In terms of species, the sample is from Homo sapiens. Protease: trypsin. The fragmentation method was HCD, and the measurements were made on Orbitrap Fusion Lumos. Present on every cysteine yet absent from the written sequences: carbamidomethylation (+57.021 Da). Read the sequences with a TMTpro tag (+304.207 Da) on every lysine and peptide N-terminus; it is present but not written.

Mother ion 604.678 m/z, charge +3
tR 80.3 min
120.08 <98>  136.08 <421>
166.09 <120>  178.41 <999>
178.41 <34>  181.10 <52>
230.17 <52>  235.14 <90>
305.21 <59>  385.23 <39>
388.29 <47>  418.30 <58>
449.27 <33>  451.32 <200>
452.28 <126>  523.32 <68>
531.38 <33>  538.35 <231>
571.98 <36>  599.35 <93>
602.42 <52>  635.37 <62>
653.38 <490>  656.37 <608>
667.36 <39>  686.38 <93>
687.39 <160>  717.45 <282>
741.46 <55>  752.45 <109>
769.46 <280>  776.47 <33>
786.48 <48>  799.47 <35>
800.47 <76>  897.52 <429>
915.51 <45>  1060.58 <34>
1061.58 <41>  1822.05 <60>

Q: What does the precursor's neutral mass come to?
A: 1811.012 Da, where the mass equals 3 times (m/z − 1.00728).

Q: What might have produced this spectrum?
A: {"FFGLQYVDSK": "99%"}

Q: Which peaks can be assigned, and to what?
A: 451.32 (y1), 538.35 (y2), 653.38 (y3), 752.45 (y4), 915.51 (y5), 452.28 (b1), 599.35 (b2), 656.37 (b3), 769.46 (b4), 897.52 (b5), 1060.58 (b6), 635.37 (y3-H2O), 741.46 (a4), 120.08 (imm. F), 136.08 (imm. Y), 305.21 (intact tag), 1061.58 (b6 isotope)

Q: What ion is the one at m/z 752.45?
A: The peak at m/z 752.45 belongs to y4, i.e. the last 4 residues (VDSK), charge 1+.